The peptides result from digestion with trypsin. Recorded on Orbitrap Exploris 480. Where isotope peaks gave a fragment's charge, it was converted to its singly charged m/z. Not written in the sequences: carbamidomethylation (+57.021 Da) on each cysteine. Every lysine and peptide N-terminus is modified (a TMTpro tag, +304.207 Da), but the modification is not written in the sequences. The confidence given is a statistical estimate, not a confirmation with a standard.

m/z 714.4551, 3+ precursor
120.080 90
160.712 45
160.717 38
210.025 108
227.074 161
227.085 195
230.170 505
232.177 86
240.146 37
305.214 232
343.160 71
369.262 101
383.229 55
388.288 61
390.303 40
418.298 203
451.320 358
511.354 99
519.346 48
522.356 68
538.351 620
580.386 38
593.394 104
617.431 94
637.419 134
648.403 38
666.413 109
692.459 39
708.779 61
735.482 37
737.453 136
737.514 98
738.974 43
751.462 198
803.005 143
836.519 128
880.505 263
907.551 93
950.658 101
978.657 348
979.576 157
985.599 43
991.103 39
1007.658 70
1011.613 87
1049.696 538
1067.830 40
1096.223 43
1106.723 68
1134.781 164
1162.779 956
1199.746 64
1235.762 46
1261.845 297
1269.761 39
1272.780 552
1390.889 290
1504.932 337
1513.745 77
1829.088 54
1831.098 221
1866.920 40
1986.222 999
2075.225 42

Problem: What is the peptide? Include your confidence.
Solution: KLQALIDNVSK
Confidence in the match: high

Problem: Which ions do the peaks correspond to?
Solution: 305.214 [whole tag]; 343.160 [internal-IDN]; 369.262 [b(1)^2]; 451.320 [y(1)]; 538.351 [y(2)]; 637.419 [y(3)]; 708.779 [precursor-NH3^3]; 737.514 [b(1)]; 751.462 [y(4)]; 950.658 [a(3)]; 978.657 [b(3)]; 979.576 [y(6)]; 1049.696 [b(4)]; 1134.781 [a(5)]; 1162.779 [b(5)]; 1390.889 [b(7)]; 1504.932 [b(8)]